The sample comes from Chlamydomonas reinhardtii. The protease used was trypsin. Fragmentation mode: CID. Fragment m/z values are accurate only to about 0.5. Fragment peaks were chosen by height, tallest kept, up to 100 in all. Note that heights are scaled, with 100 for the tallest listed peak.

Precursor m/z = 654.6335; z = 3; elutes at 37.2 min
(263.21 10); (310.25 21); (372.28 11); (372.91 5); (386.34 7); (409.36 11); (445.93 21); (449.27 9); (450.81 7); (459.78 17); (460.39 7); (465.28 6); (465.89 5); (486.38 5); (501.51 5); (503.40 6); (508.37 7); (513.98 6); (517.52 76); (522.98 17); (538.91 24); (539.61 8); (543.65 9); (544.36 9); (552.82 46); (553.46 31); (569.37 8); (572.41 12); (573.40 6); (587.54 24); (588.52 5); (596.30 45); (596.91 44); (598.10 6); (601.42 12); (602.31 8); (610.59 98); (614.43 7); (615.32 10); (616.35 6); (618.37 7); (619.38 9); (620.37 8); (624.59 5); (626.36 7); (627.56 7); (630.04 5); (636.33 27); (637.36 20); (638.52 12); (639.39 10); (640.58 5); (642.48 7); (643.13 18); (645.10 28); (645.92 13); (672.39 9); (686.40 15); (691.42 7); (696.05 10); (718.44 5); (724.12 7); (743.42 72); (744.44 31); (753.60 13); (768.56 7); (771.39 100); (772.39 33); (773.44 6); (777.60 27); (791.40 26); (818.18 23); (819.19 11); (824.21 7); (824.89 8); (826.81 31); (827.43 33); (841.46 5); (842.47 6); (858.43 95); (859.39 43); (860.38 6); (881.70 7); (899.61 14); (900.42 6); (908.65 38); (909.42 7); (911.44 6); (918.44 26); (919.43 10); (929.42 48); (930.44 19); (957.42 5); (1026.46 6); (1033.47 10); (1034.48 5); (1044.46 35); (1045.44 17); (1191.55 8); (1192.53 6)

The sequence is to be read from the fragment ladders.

The neutral mass calculated from the precursor m/z 654.6335 and charge 3+ is 1960.879 Da.

With water plus a proton (19.018) as the starting point, the y ladder from the C-terminus reads:
y2 310.25: +291.23 = a mass that would fit C(+57.02) + M, or K/Q + Y
y3 409.36: +99.11 = V
y4 572.41: +163.05 = Y
y5 686.40: +113.99 = N
y6 743.42: +57.02 = G
y7 858.43: +115.01 = D
y8 929.42: +70.99 = A
y9 1044.46: +115.04 = D
y10 1191.55: +147.09 = F
Taking the last y ion from MH+ leaves 770.34 = residues not identified by this step

Take a proton (1.007) as the start and read the b series from the N-terminus:
b ion 486.38: +485.37 = residues not identified by this step
b ion 615.32: +128.94 = E
b ion 672.39: +57.07 = G
b ion 771.39: +99.00 = V
b ion 918.44: +147.05 = F
b ion 1033.47: +115.03 = D

What the steps support is [gap 485.37]EGVFDADGNYV[gap 291.23]; they leave the rest open.

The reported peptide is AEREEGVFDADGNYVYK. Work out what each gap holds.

AERE accounts for the 485.37 gap (calc. 485.223).
YK accounts for the 291.23 gap (calc. 291.158).
Peptide mass: 1960.880 Da (calculated).

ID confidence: near certain
Annotated peaks: 310.25 -> y2; 372.28 -> y6++; 386.34 -> b7++; 409.36 -> y3; 459.78 -> b8++; 465.28 -> y8++; 486.38 -> b4; 517.52 -> b9++; 522.98 -> y9++; 552.82 -> b10++; 572.41 -> y4; 596.30 -> y10++; 601.42 -> b11-H2O++; 610.59 -> b11++; 615.32 -> b5; 672.39 -> b6; 686.40 -> y5; 696.05 -> b13++; 743.42 -> y6; 744.44 -> y6 isotope; 771.39 -> b7; 772.39 -> b7 isotope; 777.60 -> b14++; 826.81 -> b15++; 858.43 -> y7; 859.39 -> y7 isotope; 899.61 -> b16-H2O++; 908.65 -> b16++; 911.44 -> y8-H2O; 918.44 -> b8; 919.43 -> b8 isotope; 929.42 -> y8; 930.44 -> y8 isotope; 1026.46 -> y9-H2O; 1033.47 -> b9; 1034.48 -> b9 isotope; 1044.46 -> y9; 1045.44 -> y9 isotope; 1191.55 -> y10; 1192.53 -> y10 isotope